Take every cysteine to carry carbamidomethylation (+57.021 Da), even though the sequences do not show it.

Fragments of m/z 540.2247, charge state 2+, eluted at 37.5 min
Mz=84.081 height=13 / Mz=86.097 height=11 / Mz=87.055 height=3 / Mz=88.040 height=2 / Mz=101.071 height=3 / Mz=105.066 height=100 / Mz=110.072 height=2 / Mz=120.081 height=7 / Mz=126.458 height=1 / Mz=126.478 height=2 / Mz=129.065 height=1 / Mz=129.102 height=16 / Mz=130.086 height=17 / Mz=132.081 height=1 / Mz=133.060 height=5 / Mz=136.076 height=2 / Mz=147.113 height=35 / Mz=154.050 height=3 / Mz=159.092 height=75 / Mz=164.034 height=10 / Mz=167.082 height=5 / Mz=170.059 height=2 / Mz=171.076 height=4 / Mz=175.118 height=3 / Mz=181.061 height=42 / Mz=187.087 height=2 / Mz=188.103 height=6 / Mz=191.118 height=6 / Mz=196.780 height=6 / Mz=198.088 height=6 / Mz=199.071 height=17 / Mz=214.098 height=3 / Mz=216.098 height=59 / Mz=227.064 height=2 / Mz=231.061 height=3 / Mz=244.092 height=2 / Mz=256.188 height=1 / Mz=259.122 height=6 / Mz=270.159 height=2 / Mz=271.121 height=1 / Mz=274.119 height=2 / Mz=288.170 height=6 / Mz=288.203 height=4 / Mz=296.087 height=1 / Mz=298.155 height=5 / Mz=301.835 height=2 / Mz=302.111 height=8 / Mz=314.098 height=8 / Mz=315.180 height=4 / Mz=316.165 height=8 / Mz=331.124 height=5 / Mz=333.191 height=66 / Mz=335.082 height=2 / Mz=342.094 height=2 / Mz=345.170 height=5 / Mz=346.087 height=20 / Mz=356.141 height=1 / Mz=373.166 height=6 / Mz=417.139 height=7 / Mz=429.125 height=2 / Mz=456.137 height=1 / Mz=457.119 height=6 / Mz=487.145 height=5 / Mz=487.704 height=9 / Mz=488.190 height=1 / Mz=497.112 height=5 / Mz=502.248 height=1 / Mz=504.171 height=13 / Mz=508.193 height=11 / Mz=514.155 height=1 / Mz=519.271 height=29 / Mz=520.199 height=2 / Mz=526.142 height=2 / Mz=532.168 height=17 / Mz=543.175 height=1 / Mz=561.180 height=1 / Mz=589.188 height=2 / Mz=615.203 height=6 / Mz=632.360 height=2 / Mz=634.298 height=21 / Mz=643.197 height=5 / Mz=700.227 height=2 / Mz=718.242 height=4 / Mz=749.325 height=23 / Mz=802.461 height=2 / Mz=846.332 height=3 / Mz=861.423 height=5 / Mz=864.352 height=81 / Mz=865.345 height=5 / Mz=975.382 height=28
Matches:
1) SQDDDWWK (confident, 99%)
Modified residues: none
Precursor error: -0.7 ppm
Explained intensity: 64%
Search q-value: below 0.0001
Species: Sordaria macrospora
Annotated peaks:
- 84.081: imm K-NH3
- 88.040: imm D
- 101.071: imm Q
- 129.102: y1-H2O
- 130.086: y1-NH3
- 147.113: y1
- 159.092: imm W
- 188.103: a2
- 198.088: b2-H2O
- 199.071: b2-NH3
- 216.098: b2
- 231.061: DD internal
- 244.092: QD internal
- 274.119: DW-CO internal
- 302.111: DW internal
- 314.098: b3-NH3
- 315.180: y2-H2O
- 316.165: y2-NH3
- 331.124: b3
- 333.191: y2
- 345.170: WW-CO internal
- 346.087: DDD internal
- 373.166: WW internal
- 417.139: DDW internal
- 429.125: b4-NH3
- 487.704: y7-H2O²⁺
- 488.190: DWW internal
- 502.248: y3-NH3
- 519.271: y3
- 532.168: DDDW internal
- 561.180: b5
- 634.298: y4
- 749.325: y5
- 864.352: y6
- 975.382: y7-NH3

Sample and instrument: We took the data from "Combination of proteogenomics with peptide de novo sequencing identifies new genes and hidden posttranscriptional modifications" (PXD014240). Derived from Sordaria macrospora. Experimental condition: strain: R19027 (wild type); genotype: wild type; genome: PRJNA391581; material: mycelium; time: 7 days; medium: BMM liquid medium; method: trypsin digestion, pH 8. The digesting enzyme was trypsin.